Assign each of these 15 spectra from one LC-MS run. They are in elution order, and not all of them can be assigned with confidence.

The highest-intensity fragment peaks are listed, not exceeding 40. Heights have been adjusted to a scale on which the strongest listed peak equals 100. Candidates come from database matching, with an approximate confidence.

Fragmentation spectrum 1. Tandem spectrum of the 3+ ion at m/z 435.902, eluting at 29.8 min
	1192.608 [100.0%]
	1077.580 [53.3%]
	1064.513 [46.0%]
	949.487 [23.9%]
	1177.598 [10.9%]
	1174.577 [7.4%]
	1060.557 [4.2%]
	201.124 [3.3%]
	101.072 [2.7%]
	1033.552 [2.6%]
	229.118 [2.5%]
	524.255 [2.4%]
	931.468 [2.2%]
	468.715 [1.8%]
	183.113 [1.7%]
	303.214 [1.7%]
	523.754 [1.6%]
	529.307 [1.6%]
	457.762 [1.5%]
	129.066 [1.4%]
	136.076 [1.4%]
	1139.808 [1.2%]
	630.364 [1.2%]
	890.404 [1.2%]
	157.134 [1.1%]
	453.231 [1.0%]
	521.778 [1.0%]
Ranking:
- IDYQRTPERK 0.99
Observed mass: 1304.684 Da
Ions assigned: 303.214 [y2], 529.307 [y4], 457.762 [y7(2+)], 1077.580 [y8], 1192.608 [y9], 229.118 [b2], 1060.557 [y8-NH3], 201.124 [a2], 101.072 [immonium Q], 136.076 [immonium Y]

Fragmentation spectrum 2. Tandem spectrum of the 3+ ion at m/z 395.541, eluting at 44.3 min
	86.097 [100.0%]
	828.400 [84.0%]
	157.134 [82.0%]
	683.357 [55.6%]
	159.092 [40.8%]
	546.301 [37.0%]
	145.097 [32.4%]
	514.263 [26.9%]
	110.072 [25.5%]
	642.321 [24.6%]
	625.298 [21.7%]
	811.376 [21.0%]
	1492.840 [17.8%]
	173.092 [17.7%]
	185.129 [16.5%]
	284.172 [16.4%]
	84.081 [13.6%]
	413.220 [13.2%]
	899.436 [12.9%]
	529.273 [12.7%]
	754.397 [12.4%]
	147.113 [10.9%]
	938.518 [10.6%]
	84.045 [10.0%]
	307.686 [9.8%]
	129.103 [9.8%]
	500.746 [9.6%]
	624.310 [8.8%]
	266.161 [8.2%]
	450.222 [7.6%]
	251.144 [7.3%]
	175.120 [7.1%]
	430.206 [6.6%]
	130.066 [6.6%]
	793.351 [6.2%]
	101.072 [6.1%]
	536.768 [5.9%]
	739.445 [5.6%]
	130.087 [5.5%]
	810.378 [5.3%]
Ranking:
- ALTAWQTEHK 0.99
Observed mass: 1183.601 Da
Ions assigned: 147.113 [y1], 284.172 [y2], 514.263 [y4], 642.321 [y5], 828.400 [y6], 899.436 [y7], 450.222 [y7(2+)], 500.746 [y8(2+)], 185.129 [b2], 129.103 [y1-H2O], 130.087 [y1-NH3], 266.161 [y2-H2O], 624.310 [y5-H2O], 625.298 [y5-NH3], 811.376 [y6-NH3], 157.134 [a2], 145.097 [internal-TA-CO], 173.092 [internal-TA], 84.045 [immonium E-H2O], 84.081 [immonium K-NH3], 86.097 [immonium L/I], 101.072 [immonium Q], 110.072 [immonium H], 159.092 [immonium W]
Apparently also in the isolation window: SGERVIIAAHGNSLR, charge 4, m/z 395.72; its peaks: 175.120 [y1], 430.206 [b4], 529.273 [b5], 546.301 [y5], 683.357 [y6], 754.397 [y7], 938.518 [y9], 1492.840 [y14]

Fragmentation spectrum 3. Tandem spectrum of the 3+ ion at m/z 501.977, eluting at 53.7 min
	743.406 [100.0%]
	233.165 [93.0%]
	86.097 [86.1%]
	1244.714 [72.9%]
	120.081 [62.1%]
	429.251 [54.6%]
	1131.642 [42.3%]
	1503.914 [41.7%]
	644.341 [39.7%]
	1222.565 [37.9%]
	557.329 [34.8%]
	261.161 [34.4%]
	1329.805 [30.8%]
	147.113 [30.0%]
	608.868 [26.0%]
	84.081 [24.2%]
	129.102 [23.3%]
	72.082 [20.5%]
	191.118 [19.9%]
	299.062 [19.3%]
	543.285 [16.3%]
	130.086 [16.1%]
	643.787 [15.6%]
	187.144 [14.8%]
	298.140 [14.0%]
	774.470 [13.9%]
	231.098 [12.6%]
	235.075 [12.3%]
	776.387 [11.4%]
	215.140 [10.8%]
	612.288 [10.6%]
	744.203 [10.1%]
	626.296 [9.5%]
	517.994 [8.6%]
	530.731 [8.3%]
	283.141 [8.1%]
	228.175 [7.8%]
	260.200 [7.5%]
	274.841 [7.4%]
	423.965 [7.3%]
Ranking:
- TLRPLRHGEALLK 0.90
Observed mass: 1502.909 Da
Ions assigned: 147.113 [y1], 260.200 [y2], 187.144 [y3(2+)], 215.140 [b2], 1131.642 [b10], 1244.714 [b11], 129.102 [y1-H2O], 130.086 [y1-NH3], 429.251 [b7-NH3(2+)], 557.329 [b10-H2O(2+)], 1503.914 [prec], 84.081 [immonium K-NH3], 86.097 [immonium L/I]

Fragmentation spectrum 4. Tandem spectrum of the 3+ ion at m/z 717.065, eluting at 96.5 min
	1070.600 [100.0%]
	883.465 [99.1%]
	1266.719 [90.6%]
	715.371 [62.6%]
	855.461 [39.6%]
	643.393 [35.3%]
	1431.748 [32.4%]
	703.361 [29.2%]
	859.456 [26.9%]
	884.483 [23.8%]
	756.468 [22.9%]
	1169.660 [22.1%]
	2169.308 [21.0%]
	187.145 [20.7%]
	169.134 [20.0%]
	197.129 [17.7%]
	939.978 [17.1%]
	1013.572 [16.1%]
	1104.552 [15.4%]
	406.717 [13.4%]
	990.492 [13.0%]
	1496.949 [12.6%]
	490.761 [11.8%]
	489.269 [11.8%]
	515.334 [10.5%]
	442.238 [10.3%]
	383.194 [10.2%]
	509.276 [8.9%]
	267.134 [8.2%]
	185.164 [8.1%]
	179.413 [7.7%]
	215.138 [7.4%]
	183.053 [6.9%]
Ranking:
- SASRLAEPAPVGEQLQNILR 0.90
Observed mass: 2148.173 Da
Ions assigned: 515.334 [y4], 643.393 [y5], 756.468 [y6], 1013.572 [y8], 1070.600 [y9], 1169.660 [y10], 1266.719 [y11], 715.371 [b7], 406.717 [b8(2+)], 883.465 [b9], 442.238 [b9(2+)], 490.761 [b10(2+)], 169.134 [internal-PV-CO], 197.129 [internal-PV], 383.194 [internal-PVGE]

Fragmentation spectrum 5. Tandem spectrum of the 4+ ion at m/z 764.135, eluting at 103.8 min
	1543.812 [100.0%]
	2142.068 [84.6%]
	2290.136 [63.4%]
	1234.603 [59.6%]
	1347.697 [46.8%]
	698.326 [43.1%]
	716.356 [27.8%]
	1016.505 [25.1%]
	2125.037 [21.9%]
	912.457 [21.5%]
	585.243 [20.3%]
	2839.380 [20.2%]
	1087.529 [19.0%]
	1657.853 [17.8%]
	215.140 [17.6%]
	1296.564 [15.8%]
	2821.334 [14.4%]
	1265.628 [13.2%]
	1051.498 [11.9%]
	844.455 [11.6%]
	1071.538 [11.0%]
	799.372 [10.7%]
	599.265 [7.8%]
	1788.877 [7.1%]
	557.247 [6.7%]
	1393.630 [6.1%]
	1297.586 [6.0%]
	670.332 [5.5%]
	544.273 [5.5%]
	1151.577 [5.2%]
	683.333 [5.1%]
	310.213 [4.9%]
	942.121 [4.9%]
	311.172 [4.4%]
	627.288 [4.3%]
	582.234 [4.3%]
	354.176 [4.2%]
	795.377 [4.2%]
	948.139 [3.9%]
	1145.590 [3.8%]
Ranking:
- TLADNFHIPAANMNPVIFAGDKPEQNTK 0.90
Observed mass: 3052.511 Da
Ions assigned: 716.356 [y6], 844.455 [y7], 1016.505 [y9], 1087.529 [y10], 544.273 [y10(2+)], 1234.603 [y11], 1347.697 [y12], 1543.812 [y14], 1657.853 [y15], 1788.877 [y16], 2142.068 [y20], 1071.538 [y20(2+)], 2839.380 [y26], 215.140 [b2], 799.372 [b7], 912.457 [b8], 1151.577 [b11], 1265.628 [b12], 2125.037 [y20-NH3], 2821.334 [y26-H2O], 795.377 [b15-H2O(2+)], 310.213 [internal-PVI], 311.172 [internal-NPV], 354.176 [internal-PAAN], 599.265 [internal-PAANMN]

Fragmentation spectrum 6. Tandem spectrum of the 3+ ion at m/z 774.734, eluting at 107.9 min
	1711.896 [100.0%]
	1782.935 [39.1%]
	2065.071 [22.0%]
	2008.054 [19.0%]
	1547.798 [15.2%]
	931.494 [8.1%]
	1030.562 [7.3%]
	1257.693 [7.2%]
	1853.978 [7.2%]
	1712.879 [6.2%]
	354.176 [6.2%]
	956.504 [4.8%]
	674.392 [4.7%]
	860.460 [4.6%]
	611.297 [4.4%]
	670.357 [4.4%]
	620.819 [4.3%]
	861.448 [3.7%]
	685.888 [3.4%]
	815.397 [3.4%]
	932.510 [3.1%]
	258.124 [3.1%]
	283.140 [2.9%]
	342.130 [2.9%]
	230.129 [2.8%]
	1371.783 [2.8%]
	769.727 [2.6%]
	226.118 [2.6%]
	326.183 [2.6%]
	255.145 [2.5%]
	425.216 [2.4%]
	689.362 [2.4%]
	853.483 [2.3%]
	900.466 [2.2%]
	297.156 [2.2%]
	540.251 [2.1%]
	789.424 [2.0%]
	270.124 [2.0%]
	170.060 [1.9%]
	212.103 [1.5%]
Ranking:
- WAGPGAAPEDIGGIVAADLRNSGK 0.99
Observed mass: 2321.180 Da
Ions assigned: 674.392 [y6], 789.424 [y7], 860.460 [y8], 931.494 [y9], 1030.562 [y10], 1257.693 [y13], 685.888 [y14(2+)], 1711.896 [y17], 1782.935 [y18], 1853.978 [y19], 2008.054 [y21], 2065.071 [y22], 258.124 [b2], 540.251 [b6], 611.297 [b7], 230.129 [a2], 212.103 [internal-GPG], 226.118 [internal-AGP], 283.140 [internal-AGPG], 297.156 [internal-PGAA], 342.130 [internal-PED]

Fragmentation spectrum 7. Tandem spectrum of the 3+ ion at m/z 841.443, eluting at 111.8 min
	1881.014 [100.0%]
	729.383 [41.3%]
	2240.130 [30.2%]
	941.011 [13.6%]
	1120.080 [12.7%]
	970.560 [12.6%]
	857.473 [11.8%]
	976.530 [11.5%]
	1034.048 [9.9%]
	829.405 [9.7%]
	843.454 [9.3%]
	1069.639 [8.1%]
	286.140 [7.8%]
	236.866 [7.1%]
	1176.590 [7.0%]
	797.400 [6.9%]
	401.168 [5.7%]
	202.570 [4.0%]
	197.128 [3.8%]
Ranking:
- AVLGDDAPVNSWDLVLKPENLEK 0.90
Observed mass: 2521.307 Da
Ions assigned: 729.383 [y6], 857.473 [y7], 970.560 [y8], 1069.639 [y9], 1881.014 [y16], 941.011 [y16(2+)], 976.530 [y17(2+)], 1034.048 [y18(2+)], 1120.080 [y20(2+)], 1176.590 [y21(2+)], 197.128 [internal-PV], 286.140 [internal-LGD], 401.168 [internal-LGDD]

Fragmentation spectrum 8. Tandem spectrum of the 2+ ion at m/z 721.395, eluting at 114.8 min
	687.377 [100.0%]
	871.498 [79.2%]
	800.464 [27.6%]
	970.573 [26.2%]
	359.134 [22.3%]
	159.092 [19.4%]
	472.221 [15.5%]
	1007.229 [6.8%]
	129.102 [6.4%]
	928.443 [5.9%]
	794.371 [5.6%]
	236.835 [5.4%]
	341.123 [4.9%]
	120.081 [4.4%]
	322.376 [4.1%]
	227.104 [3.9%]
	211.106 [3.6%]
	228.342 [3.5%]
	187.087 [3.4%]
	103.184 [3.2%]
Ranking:
- GDWLVALPAGLSSR 0.90
Observed mass: 1440.775 Da
Ions assigned: 687.377 [y7], 800.464 [y8], 871.498 [y9], 970.573 [y10], 359.134 [b3], 472.221 [b4], 341.123 [b3-H2O], 159.092 [immonium W]

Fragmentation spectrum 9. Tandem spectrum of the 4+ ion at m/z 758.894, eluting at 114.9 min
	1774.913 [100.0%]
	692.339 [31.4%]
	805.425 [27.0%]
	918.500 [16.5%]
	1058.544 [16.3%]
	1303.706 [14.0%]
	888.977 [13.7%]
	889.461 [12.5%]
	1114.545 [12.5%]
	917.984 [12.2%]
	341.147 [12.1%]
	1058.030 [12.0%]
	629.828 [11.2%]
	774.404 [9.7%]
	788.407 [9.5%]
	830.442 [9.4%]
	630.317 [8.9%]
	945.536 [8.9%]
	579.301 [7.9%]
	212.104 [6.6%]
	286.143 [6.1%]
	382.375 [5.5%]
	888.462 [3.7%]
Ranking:
- KLQQYREMLIADGIDPNELLNSMAAAK 0.60
Observed mass: 3031.547 Da
Ions assigned: 692.339 [y7], 805.425 [y8], 918.500 [y9], 629.828 [y12(2+)], 1303.706 [b10], 830.442 [b14(2+)], 1774.913 [b15], 1058.030 [b18(2+)], 788.407 [y8-NH3], 212.104 [internal-PN], 341.147 [internal-PNE]

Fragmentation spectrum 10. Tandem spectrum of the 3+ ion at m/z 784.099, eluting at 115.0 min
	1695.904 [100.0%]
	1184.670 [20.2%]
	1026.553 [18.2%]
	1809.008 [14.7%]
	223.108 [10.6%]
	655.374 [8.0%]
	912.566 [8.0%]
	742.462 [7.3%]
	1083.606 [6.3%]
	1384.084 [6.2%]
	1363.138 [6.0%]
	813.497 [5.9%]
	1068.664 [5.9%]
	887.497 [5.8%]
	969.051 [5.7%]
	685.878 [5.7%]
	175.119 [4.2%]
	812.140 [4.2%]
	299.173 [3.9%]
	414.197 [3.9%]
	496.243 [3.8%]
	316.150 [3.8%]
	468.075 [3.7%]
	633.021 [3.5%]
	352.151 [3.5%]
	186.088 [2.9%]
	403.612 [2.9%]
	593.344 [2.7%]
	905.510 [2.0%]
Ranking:
- NALDKIPLDADLRDAIELAQR 0.90
Observed mass: 2349.275 Da
Ions assigned: 175.119 [y1], 1184.670 [y10], 685.878 [y12(2+)], 1695.904 [y15], 1809.008 [y16], 969.051 [y17(2+)], 1026.553 [y18(2+)], 186.088 [b2], 299.173 [b3], 414.197 [b4], 655.374 [b6]

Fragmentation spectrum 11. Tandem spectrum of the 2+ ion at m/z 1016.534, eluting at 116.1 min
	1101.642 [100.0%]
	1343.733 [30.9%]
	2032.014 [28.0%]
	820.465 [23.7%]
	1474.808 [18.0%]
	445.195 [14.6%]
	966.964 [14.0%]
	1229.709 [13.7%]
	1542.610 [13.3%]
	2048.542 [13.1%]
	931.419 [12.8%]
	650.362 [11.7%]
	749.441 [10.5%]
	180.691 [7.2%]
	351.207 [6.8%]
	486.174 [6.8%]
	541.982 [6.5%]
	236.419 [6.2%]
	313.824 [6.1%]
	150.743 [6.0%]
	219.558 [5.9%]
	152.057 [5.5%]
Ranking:
- ITDDLMNQPAIAVTQFVR 0.90
Observed mass: 2031.053 Da
Ions assigned: 650.362 [y5], 749.441 [y6], 820.465 [y7], 1101.642 [y10], 1229.709 [y11], 1343.733 [y12], 1474.808 [y13], 445.195 [b4], 931.419 [b8]

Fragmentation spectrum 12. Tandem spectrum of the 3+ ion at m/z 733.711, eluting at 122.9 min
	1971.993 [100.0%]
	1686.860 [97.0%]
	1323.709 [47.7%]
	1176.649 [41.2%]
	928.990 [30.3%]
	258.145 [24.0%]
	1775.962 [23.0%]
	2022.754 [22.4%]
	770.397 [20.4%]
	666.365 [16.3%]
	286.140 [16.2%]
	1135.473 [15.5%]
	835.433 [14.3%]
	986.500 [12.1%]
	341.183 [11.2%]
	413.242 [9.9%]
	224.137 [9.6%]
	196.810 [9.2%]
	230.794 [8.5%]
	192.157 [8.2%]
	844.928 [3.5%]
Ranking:
- AGVDGLFTDFPDKAVMFLQK 0.90
Observed mass: 2198.111 Da
Ions assigned: 666.365 [y5], 1176.649 [y10], 1323.709 [y11], 770.397 [y13(2+)], 1686.860 [y14], 928.990 [y16(2+)], 1971.993 [y17], 986.500 [y17(2+)], 258.145 [y2-NH3], 286.140 [internal-DGL], 341.183 [internal-PDK]

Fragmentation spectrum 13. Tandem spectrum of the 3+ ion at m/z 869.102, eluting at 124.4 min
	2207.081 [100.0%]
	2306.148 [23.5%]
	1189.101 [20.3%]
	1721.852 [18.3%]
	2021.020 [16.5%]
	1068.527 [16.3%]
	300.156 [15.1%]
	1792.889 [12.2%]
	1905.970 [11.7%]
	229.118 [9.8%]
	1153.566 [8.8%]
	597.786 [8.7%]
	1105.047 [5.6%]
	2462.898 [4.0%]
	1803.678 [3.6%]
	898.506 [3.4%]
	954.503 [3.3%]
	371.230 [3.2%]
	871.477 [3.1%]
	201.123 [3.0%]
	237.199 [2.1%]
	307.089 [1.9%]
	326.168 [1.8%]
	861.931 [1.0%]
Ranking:
- VEAVADDLASLVLDARMEQEGFAR 0.90
Observed mass: 2604.284 Da
Ions assigned: 597.786 [y10(2+)], 1721.852 [y15], 1792.889 [y16], 1905.970 [y17], 2021.020 [y18], 1068.527 [y19(2+)], 2207.081 [y20], 2306.148 [y21], 1153.566 [y21(2+)], 1189.101 [y22(2+)], 229.118 [b2], 300.156 [b3], 201.123 [a2], 371.230 [internal-ASLV]

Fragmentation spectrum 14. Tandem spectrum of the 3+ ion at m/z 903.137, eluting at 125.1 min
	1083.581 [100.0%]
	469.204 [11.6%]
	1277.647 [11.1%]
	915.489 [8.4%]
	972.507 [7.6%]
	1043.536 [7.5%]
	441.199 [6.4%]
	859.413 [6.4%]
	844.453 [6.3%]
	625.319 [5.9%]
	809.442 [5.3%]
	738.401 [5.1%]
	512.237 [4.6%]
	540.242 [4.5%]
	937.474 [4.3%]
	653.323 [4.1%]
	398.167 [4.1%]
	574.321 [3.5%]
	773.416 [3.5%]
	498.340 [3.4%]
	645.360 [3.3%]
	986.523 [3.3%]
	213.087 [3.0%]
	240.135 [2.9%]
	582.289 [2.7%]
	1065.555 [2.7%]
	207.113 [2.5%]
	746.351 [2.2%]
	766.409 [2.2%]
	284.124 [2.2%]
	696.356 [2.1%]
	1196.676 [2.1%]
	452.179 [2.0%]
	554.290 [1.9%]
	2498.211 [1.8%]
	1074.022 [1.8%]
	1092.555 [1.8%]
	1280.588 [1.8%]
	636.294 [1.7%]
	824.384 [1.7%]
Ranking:
- AYPDLDAIIAPDANALPAAAQAAENLK 0.90
Observed mass: 2706.389 Da
Ions assigned: 574.321 [y5], 645.360 [y6], 773.416 [y7], 844.453 [y8], 915.489 [y9], 986.523 [y10], 1083.581 [y11], 1196.676 [y12], 859.413 [b8], 972.507 [b9], 1043.536 [b10], 1065.555 [y11-H2O], 207.113 [a2], 213.087 [internal-PD], 240.135 [internal-PAA], 284.124 [internal-APD], 398.167 [internal-PDAN], 441.199 [internal-PDLD], 469.204 [internal-PDANA], 512.237 [internal-PDLDA], 582.289 [internal-PDANAL], 625.319 [internal-PDLDAI]

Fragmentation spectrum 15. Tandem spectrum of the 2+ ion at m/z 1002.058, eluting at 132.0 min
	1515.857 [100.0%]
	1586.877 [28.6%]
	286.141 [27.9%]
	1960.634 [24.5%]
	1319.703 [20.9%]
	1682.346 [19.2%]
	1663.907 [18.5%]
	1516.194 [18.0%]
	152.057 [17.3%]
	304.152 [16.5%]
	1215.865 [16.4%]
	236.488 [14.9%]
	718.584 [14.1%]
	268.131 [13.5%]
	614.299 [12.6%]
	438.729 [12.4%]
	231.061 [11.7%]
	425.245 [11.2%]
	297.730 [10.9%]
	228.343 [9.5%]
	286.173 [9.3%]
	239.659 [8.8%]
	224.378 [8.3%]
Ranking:
- TTTIAPVDLNALLYQLEK 0.60
Observed mass: 2002.101 Da
Ions assigned: 1319.703 [y11], 1515.857 [y13], 1586.877 [y14], 304.152 [b3], 286.141 [b3-H2O]

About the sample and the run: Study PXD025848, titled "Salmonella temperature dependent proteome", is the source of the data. Taxonomy: Salmonella enterica subsp. enterica serovar Typhimurium str. 14028S. Late-log cells lysed in 9.3 M urea; DTT reduction, iodoacetamide alkylation, LysC/trypsin digestion; nano-LC on PepMap C18 (50 cm, 180 min gradient) with Q Exactive Plus, data-dependent MS/MS, label-free quantification. Conditions of this sample: strain: 14028s (NCTC 12023); genotype: wild type; material: whole cell lysate; treatment: growth temperature 20 °C; medium: LB medium. The peptides result from digestion with trypsin.